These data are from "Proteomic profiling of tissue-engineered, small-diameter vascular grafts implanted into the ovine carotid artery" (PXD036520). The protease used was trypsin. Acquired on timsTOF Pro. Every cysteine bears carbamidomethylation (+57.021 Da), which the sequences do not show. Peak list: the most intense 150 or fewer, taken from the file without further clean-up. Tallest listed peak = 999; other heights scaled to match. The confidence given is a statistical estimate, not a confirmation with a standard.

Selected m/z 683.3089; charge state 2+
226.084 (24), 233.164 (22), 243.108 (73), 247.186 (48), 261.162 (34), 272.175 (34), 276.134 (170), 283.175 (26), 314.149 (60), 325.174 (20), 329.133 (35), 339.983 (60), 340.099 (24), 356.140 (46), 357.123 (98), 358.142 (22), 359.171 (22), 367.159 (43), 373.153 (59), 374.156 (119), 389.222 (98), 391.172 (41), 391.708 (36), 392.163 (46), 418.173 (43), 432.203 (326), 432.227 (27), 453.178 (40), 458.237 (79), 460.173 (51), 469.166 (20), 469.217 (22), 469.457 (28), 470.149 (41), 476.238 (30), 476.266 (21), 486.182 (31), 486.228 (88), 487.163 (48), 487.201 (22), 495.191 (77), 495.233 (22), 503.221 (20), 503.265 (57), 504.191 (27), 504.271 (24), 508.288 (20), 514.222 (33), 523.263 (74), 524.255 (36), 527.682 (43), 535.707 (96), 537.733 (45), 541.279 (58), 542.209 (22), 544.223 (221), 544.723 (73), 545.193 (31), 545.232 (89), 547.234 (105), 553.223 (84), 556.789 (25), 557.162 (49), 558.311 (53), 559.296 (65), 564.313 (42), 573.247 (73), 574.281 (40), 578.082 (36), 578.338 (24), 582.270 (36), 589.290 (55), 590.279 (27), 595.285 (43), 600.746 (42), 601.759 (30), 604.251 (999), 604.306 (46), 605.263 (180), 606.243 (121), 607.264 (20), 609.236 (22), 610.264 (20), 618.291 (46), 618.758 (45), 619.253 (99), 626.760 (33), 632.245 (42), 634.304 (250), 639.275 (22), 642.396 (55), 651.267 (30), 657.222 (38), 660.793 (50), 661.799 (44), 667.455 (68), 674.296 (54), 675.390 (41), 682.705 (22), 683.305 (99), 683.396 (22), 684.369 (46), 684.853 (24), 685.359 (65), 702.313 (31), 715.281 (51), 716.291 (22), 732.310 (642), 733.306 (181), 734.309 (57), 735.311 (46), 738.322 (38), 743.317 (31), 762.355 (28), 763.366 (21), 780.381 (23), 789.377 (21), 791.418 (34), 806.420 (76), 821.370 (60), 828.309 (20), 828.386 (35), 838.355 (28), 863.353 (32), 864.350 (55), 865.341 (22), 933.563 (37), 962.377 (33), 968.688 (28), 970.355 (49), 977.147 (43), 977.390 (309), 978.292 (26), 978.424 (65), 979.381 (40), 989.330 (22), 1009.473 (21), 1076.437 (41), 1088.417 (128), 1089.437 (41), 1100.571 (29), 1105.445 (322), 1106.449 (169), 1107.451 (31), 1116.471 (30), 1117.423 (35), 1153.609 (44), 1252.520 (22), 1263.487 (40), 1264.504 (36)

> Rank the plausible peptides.
LFQNMQGDCPR (confident)

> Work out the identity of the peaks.
  604.251 y5
  732.310 y6
  432.203 y3
  1105.445 y9
  977.390 y8
  634.304 b5
  544.223 y9-18^2
  733.306 y6 M+1
  276.134 FQ internal
  1106.449 y9 M+1
  1088.417 y9-17
  547.234 y4
  683.305 p^2
  389.222 b3
  486.228 b4-17
  553.223 y9^2
  243.108 QN internal
  544.723 y9-18^2 M+1
  503.265 b4
  734.309 y6 M+2
  674.296 p-18^2
  715.281 y6-17
  735.311 y6 M+3
  1076.437 b9-18
  261.162 b2
  272.175 y2
  626.760 y10^2
  863.353 y7
  1107.451 y9 M+2
  762.355 b6
  504.271 b4 M+1
  716.291 y6-17 M+1
  1252.520 y10
  233.164 a2
  358.142 y6-17^2

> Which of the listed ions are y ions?
y2, y3, y4, y5, y6, y7, y8, y9 and y10.

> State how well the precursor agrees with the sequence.
Calculated m/z 683.3055 implies an error of +4.9 ppm.

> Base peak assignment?
That's y5 at m/z 604.251, in other words the last 5 residues (GDCPR), charge 1+.